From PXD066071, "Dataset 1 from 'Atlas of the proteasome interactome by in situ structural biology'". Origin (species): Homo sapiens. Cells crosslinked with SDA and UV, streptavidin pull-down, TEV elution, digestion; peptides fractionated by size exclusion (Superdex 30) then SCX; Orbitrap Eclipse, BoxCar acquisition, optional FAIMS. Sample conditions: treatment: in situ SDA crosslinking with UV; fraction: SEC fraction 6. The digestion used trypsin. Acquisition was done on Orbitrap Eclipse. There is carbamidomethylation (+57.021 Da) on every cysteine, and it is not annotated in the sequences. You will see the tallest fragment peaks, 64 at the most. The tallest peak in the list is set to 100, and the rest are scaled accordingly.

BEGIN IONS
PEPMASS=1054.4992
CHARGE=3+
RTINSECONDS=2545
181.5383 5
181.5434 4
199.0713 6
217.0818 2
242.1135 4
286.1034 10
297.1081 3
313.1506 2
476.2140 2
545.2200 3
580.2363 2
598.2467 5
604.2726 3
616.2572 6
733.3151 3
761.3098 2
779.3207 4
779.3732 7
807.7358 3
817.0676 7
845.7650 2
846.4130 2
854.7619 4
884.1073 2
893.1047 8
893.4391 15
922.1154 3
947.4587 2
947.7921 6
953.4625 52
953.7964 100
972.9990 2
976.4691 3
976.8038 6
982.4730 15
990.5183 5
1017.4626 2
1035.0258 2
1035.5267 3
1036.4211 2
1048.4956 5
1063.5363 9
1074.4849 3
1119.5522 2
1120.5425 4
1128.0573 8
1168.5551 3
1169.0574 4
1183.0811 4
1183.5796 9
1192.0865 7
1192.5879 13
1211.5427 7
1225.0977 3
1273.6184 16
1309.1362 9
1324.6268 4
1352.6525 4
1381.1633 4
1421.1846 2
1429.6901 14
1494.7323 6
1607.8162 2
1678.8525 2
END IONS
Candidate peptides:
1) DTSPGSAYQEGGGLYALGLIHANHGGDIIDY (confident)
PTMs: none; Elemental formula: C139H205N37O48; Calculated monoisotopic mass: 3160.4738 Da; Error: +0.6 ppm; Explained intensity: 77%; Cleavages seen: 17 of 30; From protein: 26S proteasome non-ATPase regulatory subunit 1 (PSMD1, Q99460); Residues: 430-460; Observed mass: 3160.476 Da; Termini: one end was not made by the enzyme
Marked peaks: 199.0713: b2-H2O | 217.0818: b2 | 242.1135: int. SPG | 286.1034: b3-H2O | 297.1081: y2 | 313.1506: int. PGSA | 476.2140: int. PGSAY | 545.2200: b6 | 598.2467: b7-H2O | 604.2726: int. PGSAYQ | 616.2572: b7 | 761.3098: b8-H2O | 779.3207: b8 | 953.4625: y28^3 | 953.7964: y28^3+i | 982.4730: y29^3 | 1035.0258: y20^2 | 1035.5267: y20^2+i | 1036.4211: b10 | 1048.4956: precursor-H2O^3 | 1063.5363: y21^2 | 1074.4849: y10 | 1119.5522: y22-NH3^2 | 1128.0573: y22^2 | 1183.0811: y23-H2O^2 | 1183.5796: y23-NH3^2 | 1192.0865: y23^2 | 1192.5879: y23^2+i | 1211.5427: y11 | 1273.6184: y24^2 | 1309.1362: y25^2 | 1324.6268: y12 | 1352.6525: y26^2 | 1381.1633: y27^2 | 1421.1846: y28-NH3^2 | 1429.6901: y28^2 | 1494.7323: y14 | 1607.8162: y15 | 1678.8525: y16